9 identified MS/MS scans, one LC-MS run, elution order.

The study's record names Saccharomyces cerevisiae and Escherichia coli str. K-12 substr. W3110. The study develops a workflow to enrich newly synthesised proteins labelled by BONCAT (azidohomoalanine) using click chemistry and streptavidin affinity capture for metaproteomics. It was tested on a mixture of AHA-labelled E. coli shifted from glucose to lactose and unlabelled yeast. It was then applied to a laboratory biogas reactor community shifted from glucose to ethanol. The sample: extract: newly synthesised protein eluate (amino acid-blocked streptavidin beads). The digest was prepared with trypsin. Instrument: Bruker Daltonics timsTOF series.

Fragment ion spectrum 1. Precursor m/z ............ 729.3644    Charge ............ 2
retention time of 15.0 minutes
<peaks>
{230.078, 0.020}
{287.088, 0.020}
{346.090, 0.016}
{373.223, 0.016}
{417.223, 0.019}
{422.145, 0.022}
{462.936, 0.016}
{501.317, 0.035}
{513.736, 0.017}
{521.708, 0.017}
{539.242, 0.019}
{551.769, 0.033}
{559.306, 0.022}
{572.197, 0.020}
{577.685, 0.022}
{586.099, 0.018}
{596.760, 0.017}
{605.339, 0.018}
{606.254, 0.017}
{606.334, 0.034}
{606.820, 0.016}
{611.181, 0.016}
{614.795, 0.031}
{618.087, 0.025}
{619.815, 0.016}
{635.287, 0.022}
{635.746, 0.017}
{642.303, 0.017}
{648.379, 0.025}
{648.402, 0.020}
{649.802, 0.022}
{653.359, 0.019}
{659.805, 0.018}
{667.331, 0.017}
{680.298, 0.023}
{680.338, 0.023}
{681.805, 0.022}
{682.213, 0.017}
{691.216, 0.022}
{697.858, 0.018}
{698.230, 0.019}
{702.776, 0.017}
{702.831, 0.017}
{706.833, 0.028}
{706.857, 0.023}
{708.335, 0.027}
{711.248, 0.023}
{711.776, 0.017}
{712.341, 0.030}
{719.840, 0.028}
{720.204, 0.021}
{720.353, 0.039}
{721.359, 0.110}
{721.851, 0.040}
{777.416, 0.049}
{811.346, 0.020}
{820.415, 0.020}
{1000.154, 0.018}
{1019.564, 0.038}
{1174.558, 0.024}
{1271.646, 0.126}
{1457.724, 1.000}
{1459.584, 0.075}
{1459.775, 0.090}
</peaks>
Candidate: WHDNKEFKPTR
Est. probability: 90%
Annotation: 373.223 y3+, 501.317 y4+, 642.303 b10++, 648.379 y5+, 720.353 precursor-H2O++, 777.416 y6+, 1019.564 y8+, 1271.646 y10+, 1457.724 precursor+

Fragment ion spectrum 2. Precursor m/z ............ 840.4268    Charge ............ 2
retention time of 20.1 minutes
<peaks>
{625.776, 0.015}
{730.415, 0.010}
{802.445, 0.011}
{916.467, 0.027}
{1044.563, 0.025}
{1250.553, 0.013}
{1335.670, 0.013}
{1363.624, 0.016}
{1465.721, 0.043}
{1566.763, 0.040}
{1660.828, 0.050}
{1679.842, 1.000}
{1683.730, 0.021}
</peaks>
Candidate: ITEYEKDANGELVAK
Est. probability: 90%
Annotation: 625.776 b11++, 730.415 y7+, 916.467 y9+, 1044.563 y10+, 1250.553 b11+, 1363.624 b12+, 1465.721 y13+, 1566.763 y14+, 1679.842 precursor+

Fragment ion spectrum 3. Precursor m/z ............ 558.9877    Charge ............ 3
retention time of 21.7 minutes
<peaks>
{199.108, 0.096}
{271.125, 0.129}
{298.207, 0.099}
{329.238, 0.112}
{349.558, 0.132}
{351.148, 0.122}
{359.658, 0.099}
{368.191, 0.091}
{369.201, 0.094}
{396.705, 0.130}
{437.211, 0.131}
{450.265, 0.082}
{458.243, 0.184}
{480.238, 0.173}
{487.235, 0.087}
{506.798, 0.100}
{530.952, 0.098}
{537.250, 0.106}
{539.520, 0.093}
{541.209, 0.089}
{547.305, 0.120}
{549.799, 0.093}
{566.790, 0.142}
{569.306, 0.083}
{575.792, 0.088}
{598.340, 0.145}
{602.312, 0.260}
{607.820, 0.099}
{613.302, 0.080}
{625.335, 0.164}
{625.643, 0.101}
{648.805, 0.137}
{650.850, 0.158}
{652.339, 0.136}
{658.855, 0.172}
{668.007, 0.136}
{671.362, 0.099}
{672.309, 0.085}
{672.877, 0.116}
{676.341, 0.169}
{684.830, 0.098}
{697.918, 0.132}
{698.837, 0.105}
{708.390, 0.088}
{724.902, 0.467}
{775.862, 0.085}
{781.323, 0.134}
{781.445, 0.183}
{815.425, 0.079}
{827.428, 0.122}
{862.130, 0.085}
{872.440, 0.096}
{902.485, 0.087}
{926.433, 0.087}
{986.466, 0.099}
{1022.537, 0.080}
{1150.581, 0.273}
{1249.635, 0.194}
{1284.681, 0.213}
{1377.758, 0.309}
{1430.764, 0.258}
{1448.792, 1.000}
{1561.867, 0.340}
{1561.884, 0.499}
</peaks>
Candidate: ILAKVESRNPSFSVK
Est. probability: 90%
Annotation: 298.207 b3+, 566.790 y10-H2O++, 575.792 y10++, 598.340 b11++, 625.335 y11++, 724.902 y13++, 781.445 y14++, 1150.581 y10+, 1249.635 y11+, 1377.758 y12+, 1430.764 y13-H2O+, 1448.792 y13+, 1561.867 y14+

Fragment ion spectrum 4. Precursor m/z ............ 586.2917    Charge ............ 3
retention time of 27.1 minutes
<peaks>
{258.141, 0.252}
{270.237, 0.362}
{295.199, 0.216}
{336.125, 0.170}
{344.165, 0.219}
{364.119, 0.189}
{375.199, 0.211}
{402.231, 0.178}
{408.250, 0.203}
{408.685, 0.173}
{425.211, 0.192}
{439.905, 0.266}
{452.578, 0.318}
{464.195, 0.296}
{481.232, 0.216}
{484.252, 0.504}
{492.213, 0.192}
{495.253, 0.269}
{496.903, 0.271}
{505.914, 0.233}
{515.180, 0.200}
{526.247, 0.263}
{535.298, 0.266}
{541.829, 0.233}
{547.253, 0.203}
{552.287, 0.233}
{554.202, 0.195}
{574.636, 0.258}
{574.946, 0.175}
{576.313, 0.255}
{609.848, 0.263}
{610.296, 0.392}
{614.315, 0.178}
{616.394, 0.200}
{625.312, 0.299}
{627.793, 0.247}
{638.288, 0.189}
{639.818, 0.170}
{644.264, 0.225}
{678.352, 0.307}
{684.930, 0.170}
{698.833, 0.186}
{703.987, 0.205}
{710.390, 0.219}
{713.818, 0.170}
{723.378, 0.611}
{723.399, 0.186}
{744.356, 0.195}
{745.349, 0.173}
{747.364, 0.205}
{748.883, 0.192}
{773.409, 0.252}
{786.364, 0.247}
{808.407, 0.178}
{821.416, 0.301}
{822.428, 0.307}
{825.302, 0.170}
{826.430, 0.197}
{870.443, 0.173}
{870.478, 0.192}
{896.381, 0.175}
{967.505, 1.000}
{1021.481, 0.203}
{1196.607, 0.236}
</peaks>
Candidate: QAVTM(ox)DKPFLNAYSR
Est. probability: 90%
Annotation: 364.119 int TM(ox)D, 375.199 int FLN, 425.211 y3+, 484.252 y8++, 492.213 int TM(ox)DK, 547.253 b5+, 610.296 y5+, 644.264 b6-H2O+, 723.378 y6+, 870.443 y7+, 967.505 y8+

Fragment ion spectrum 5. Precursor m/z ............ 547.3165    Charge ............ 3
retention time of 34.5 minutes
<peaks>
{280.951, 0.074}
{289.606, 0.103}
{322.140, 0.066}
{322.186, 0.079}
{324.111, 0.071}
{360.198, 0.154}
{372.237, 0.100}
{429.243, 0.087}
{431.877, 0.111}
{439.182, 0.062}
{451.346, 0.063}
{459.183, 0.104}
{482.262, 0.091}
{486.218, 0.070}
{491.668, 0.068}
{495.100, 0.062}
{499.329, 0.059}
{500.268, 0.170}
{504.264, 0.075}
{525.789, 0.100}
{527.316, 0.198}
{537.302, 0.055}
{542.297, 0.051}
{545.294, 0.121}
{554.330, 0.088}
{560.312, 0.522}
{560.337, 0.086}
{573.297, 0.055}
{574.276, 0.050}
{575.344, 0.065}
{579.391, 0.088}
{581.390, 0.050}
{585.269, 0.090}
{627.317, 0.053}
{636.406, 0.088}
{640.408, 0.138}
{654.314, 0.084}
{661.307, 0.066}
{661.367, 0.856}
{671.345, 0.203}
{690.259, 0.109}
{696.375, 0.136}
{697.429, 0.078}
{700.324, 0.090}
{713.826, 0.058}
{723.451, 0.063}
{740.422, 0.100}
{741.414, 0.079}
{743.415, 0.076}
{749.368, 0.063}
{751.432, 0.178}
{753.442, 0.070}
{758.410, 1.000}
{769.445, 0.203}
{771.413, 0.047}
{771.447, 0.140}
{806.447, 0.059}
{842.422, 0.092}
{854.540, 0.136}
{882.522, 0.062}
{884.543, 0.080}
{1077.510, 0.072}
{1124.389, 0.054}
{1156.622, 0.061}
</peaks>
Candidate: ELLKLGDLPTSGQIR
Est. probability: 90%
Annotation: 542.297 y5-H2O+, 560.312 y5+, 579.391 b5-H2O+, 636.406 b6-H2O+, 661.367 y6+, 751.432 b7-H2O+, 758.410 y7+, 769.445 b7+, 882.522 b8+, 1156.622 y11+

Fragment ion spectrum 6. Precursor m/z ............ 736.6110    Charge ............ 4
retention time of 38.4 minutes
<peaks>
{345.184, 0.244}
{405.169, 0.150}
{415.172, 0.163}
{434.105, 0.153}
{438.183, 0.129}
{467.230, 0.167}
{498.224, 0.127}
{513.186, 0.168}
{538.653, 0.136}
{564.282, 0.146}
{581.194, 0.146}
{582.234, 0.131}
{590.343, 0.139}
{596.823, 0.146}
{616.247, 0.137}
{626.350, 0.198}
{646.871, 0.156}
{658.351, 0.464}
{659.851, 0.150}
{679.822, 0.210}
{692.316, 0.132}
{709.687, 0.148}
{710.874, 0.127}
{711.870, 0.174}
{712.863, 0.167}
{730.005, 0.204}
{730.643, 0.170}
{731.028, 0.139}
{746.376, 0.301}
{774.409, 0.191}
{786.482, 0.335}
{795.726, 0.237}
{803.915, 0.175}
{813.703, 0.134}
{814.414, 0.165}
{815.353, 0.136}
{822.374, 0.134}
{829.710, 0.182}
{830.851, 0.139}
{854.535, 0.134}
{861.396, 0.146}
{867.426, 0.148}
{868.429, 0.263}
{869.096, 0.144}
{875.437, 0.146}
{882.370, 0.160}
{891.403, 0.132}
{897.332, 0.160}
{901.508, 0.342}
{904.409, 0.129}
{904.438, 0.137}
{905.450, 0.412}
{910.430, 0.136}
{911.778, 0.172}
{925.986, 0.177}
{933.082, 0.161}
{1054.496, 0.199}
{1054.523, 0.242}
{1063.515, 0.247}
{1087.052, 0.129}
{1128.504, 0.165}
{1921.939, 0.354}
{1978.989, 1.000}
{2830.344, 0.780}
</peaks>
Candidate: ITESEFLWQHNQDPM(ox)AVDKLAEGIR
Est. probability: 90%
Annotation: 658.351 y12++, 746.376 y19+++, 786.482 y7+, 867.426 y22+++, 901.508 y8+, 905.450 y16++, 910.430 y23+++, 2830.344 y24+

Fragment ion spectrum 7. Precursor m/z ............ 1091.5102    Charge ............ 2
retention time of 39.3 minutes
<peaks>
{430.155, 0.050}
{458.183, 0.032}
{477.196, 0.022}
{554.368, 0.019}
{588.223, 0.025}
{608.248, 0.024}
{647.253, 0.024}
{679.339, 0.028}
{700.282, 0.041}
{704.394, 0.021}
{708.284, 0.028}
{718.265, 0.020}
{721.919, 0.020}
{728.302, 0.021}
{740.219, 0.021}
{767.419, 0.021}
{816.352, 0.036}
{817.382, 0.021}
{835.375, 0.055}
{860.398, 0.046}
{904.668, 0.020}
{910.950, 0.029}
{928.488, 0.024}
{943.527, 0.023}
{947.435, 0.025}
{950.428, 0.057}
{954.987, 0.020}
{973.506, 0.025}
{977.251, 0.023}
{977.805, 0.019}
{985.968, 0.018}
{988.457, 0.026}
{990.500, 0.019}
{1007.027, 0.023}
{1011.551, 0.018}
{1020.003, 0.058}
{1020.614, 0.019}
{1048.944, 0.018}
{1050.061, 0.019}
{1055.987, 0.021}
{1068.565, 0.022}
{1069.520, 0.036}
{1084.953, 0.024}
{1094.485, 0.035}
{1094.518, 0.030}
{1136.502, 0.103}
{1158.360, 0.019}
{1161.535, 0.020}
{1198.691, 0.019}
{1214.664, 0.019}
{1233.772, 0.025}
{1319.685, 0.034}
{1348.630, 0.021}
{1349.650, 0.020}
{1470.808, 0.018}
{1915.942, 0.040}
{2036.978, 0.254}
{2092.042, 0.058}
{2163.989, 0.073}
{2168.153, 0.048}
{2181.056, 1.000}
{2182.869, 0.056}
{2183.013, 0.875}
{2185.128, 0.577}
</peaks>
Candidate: AQDDASFVLVDASC(cam)SAEAVAR
Est. probability: 90%
Annotation: 430.155 b4+, 588.223 b6+, 718.265 b7-NH3+, 816.352 b8-H2O+, 947.435 b9+, 950.428 y9+, 1055.987 y20++, 1136.502 y11+, 1161.535 b11+, 1348.630 y13+

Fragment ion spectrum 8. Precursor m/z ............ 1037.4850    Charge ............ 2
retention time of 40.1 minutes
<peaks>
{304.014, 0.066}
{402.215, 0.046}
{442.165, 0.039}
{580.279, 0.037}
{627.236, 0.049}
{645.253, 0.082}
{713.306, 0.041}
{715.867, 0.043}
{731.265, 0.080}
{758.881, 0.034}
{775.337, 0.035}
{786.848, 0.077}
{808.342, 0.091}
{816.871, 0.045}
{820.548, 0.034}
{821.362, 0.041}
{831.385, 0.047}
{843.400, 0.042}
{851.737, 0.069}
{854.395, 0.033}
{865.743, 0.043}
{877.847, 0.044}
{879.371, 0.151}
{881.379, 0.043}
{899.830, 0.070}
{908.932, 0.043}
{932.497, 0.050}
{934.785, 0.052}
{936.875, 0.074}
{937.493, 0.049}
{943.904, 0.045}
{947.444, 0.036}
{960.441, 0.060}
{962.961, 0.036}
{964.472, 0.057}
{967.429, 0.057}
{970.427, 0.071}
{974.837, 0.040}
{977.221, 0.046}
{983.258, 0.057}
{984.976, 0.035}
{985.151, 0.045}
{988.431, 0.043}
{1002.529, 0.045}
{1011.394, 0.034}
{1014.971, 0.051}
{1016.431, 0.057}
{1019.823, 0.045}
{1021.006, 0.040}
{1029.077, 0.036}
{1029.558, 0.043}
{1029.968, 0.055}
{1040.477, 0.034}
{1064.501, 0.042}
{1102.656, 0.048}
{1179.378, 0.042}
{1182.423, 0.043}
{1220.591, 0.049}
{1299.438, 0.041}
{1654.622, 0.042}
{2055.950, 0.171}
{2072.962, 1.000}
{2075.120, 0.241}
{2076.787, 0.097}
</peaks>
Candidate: EQGNESPLNIIAC(cam)ENMVR
Est. probability: 90%
Annotation: 627.236 b6-H2O+, 645.253 b6+, 758.881 y13++, 808.342 y6+, 879.371 y7+, 908.932 y16++, 1064.501 b10-H2O+

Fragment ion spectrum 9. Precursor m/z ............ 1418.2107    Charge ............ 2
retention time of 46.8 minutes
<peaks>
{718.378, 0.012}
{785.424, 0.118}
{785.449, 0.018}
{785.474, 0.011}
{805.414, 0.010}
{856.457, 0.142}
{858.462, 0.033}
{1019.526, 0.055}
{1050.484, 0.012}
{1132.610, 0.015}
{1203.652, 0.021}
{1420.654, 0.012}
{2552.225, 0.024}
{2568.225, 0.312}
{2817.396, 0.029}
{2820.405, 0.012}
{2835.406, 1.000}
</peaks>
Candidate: IENTFLSEDQVDQLALYAPQATVNR
Est. probability: 90%
Annotation: 718.378 b6+, 785.424 y7+, 805.414 b7+, 856.457 y8+, 1019.526 y9+, 1132.610 y10+, 1203.652 y11+, 2835.406 precursor+